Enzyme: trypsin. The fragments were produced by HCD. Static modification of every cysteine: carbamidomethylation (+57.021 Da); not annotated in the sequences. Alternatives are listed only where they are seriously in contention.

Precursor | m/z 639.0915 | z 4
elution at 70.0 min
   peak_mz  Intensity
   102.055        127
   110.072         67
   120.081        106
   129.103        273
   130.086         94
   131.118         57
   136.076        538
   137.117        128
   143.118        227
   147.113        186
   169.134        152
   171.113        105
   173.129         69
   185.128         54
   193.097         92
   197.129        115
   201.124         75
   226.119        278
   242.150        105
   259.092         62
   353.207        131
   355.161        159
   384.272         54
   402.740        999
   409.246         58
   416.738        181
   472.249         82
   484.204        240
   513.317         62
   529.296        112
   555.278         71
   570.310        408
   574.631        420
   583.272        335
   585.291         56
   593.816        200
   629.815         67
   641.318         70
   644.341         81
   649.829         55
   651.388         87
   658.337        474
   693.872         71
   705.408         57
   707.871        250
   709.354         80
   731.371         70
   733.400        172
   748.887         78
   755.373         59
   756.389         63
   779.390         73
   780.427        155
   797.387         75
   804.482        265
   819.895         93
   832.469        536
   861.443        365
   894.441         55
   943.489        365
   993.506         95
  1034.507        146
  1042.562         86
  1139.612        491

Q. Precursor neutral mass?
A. 2552.337 Da. Working: subtract the proton mass 1.00728 from the m/z, then multiply by 4.

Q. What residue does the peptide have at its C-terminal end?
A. The residue is lysine (K).

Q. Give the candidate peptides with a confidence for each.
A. RVKEGYVPQEEVPVYENKYVK
Estimated probability: 0.99

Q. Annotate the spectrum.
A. 147.113: y(1); 409.246: y(3); 651.388: y(5); 780.427: y(6); 943.489: y(7); 472.249: y(7)²⁺; 1042.562: y(8); 1139.612: y(9); 570.310: y(9)²⁺; 748.887: y(12)²⁺; 861.443: y(14)²⁺; 574.631: y(14)³⁺; 384.272: b(3); 513.317: b(4); 733.400: b(6); 832.469: b(7); 416.738: b(7)²⁺; 529.296: b(9)²⁺; 593.816: b(10)²⁺; 658.337: b(11)²⁺; 707.871: b(12)²⁺; 129.103: y(1)-H2O; 130.086: y(1)-NH3; 120.081: b(2)-NH3²⁺; 649.829: b(11)-NH3²⁺; 705.408: a(6); 169.134: internal-VP-CO; 197.129: internal-VP; 226.119: internal-PQ; 259.092: internal-EE; 355.161: internal-PQE; 484.204: internal-PQEE; 583.272: internal-PQEEV; 731.371: internal-PVYENK; 102.055: imm(E); 136.076: imm(Y)